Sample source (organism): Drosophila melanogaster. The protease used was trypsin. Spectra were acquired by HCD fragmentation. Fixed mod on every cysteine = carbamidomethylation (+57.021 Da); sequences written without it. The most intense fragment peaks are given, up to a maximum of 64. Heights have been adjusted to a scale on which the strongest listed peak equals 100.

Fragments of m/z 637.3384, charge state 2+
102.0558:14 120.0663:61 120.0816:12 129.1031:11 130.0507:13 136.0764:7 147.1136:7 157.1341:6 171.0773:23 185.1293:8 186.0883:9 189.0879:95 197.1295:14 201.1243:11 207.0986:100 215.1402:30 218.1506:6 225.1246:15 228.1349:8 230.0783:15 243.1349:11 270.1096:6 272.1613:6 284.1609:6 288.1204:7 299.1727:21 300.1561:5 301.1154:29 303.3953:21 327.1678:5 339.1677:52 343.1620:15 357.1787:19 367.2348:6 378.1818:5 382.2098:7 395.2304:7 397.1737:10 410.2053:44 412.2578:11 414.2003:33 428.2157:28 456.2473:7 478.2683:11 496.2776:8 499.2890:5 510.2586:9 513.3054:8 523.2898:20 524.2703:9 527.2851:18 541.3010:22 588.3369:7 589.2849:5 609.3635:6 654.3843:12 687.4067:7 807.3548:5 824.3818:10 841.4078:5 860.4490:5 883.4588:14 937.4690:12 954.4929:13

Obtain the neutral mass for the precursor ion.
1272.662 Da, the result of (m/z minus 1.00728) times 2.

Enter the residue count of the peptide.
Peptide length = 12 residues.

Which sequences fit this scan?
ELNALLNDAIST
Est. probability: 0.99

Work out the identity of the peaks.
y2 at 207.0986, y2-H2O at 189.0879, y1 at 120.0663, b3-H2O at 339.1677, b4-H2O at 410.2053, internal-LNDA at 414.2003, a2 at 215.1402, internal-NDA at 301.1154, b4 at 428.2157, b5 at 541.3010, internal-LNA at 299.1727, b5-H2O at 523.2898, b3 at 357.1787, internal-ND at 230.0783, b2-H2O at 225.1246, internal-LND at 343.1620, a1 at 102.0558, b8 at 883.4588, b9 at 954.4929, b9-NH3 at 937.4690, b6 at 654.3843, b2 at 243.1349, internal-IS at 201.1243, internal-LNAL at 412.2578, b5-NH3 at 524.2703, internal-NA at 186.0883, internal-AL at 185.1293, a5 at 513.3054, internal-LN at 228.1349, internal-LLND at 456.2473, internal-AIS at 272.1613, internal-AL-CO at 157.1341, internal-DAI at 300.1561